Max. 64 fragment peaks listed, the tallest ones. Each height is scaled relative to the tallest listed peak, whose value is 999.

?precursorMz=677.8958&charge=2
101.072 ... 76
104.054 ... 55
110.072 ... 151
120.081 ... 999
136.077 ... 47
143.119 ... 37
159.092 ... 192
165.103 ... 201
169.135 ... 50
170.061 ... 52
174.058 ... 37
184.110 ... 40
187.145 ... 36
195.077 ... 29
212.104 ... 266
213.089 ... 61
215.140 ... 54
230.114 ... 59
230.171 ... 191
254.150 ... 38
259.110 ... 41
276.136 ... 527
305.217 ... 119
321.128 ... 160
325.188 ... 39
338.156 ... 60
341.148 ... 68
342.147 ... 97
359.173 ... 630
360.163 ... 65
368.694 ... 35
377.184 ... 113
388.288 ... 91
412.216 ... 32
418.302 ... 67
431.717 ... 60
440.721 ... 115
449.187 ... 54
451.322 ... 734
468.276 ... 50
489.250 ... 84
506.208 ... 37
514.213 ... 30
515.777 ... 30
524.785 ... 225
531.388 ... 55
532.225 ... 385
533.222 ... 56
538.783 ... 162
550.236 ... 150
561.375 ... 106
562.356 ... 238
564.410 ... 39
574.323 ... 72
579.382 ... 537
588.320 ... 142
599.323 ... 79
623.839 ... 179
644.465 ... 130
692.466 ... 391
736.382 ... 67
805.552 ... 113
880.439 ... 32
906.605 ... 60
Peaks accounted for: y1 451.322 | y2 579.382 | y3 692.466 | y4 805.552 | y5 906.605 | b1 174.058 | b2 321.128 | b3 449.187 | b4 550.236 | y2-18 561.375 | y2-17 562.356 | b4-18 532.225 | int. TL-28 187.145 | int. QT-18 212.104 | int. TL 215.140 | int. QT 230.114 | int. FQ 276.136 | int. FQT-18 359.173 | int. FQT 377.184 | immonium Q 101.072 | immonium M 104.054 | immonium F 120.081 | intact tag 305.217
Best match: [+42.0106]-MFQTLIQK[+304.2071]
Posterior probability: 0.99
Modifications: acetylation on the N-terminus and a TMTpro tag on K8
Formula: C56[13C]7H104N12[15N]2O16S
Theoretical neutral mass: 1353.7651 Da
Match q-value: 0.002
Species: Mus musculus
Measured neutral mass: 1353.777 Da

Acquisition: Derived from Mus musculus. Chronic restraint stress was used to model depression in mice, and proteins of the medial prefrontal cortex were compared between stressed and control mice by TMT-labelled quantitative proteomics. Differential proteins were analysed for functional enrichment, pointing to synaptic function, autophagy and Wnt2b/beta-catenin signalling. Sample conditions: material: medial prefrontal cortex. The protease here was trypsin. Spectra were acquired on Orbitrap Fusion Lumos.